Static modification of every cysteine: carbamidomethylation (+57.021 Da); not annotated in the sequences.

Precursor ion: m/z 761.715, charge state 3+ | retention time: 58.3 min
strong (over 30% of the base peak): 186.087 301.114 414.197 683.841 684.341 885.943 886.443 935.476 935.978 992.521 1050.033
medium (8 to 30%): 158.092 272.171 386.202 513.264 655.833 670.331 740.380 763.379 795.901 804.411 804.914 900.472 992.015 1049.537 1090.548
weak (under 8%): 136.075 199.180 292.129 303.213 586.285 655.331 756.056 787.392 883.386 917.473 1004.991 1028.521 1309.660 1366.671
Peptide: NADIVYQLGPNASFFDLDRK
Reliability: 90%
Monoisotopic mass: 2282.1331 Da | Intensity explained: 81% | Measured neutral mass: 2282.123 Da
Annotated peaks:
immonium Y	136.075
a2	158.092
b2	186.087
internal-YQ	292.129
b3	301.114
y2	303.213
a4	386.202
b4	414.197
b5	513.264
y11++	655.331
y11++ M+1	655.833
y12++	683.841
y12++ M+1	684.341
y13++	740.380
y14-NH3++	795.901
y14++	804.411
y14++ M+1	804.914
y15++	885.943
y15++ M+1	886.443
b8	917.473
y16++	935.476
y16++ M+1	935.978
y17++	992.015
y17++ M+1	992.521
y18++	1049.537
y11	1309.660
y12	1366.671

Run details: Derived from Homo sapiens. The proteins had been digested by trypsin. Fragmentation mode: HCD.